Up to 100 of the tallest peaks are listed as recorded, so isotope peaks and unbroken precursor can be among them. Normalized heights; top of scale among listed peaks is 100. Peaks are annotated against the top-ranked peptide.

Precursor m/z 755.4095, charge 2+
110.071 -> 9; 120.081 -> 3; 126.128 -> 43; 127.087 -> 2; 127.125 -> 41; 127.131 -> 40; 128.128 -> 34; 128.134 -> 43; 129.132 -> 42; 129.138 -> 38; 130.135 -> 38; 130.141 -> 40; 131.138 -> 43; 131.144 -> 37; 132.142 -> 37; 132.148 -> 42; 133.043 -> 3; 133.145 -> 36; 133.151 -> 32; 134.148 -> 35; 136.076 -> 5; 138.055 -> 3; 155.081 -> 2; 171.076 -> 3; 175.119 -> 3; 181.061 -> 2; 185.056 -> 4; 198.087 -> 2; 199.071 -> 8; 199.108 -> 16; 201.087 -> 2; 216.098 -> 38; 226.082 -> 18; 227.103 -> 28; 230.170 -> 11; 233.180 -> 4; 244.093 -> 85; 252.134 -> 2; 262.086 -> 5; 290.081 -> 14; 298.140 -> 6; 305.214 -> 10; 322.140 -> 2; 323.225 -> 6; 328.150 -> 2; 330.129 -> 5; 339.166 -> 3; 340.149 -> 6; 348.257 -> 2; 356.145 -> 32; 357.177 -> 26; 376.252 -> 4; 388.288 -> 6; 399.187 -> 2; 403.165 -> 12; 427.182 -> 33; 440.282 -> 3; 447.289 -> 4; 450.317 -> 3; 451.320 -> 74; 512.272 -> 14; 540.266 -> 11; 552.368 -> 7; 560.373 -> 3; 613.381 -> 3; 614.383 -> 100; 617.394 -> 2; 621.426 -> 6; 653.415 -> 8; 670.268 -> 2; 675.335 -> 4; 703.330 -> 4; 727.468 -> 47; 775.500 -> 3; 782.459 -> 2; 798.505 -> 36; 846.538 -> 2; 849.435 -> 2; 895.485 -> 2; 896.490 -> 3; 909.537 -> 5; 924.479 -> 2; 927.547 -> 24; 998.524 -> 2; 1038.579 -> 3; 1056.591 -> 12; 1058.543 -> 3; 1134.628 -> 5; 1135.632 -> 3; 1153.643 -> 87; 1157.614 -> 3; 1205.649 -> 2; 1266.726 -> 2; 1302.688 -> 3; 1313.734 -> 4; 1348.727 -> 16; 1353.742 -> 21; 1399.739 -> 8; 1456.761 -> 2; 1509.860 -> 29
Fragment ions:
* 614.383 = y(2)
* 1153.643 = y(7)
* 244.093 = b(2)
* 451.320 = y(1)
* 727.468 = y(3)
* 128.134 = reporter ion
* 126.128 = reporter ion
* 131.138 = reporter ion
* 129.132 = reporter ion
* 132.148 = reporter ion
* 127.125 = reporter ion
* 127.131 = reporter ion
* 130.141 = reporter ion
* 130.135 = reporter ion
* 216.098 = a(2)
* 129.138 = reporter ion
* 131.144 = reporter ion
* 132.142 = reporter ion
* 798.505 = y(4)
* 133.145 = reporter ion
* 134.148 = reporter ion
* 128.128 = reporter ion
* 427.182 = internal PEEA
* 356.145 = internal PEE
* 133.151 = reporter ion
* 227.103 = internal PE
* 357.177 = b(3)
* 927.547 = y(5)
* 226.082 = b(2)-H2O
* 199.108 = internal PE-CO
* 1056.591 = y(6)
* 540.266 = internal PEEAL
* 305.214 = intact tag
* 340.149 = b(3)-NH3
* 136.076 = immonium Y
* 330.129 = internal EEA
* 909.537 = y(5)-H2O
* 703.330 = internal PEEALY
* 339.166 = b(3)-H2O
* 1038.579 = y(6)-H2O
* 1266.726 = y(8)
* 201.087 = internal EA
Ranked matches:
- NEIPEEALYK(tmtpro) | 99%
Modifications: a TMTpro tag on K10
Theoretical neutral mass: 1508.8047 Da
Error: -0.2 ppm
Intensity explained: 81%
Taxon: Rattus norvegicus
Precursor neutral mass: 1508.804 Da
Residues whose order the peaks leave open: N1-E2

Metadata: The sample material stems from Rattus norvegicus. The digesting enzyme was trypsin. Data acquired on Q Exactive HF.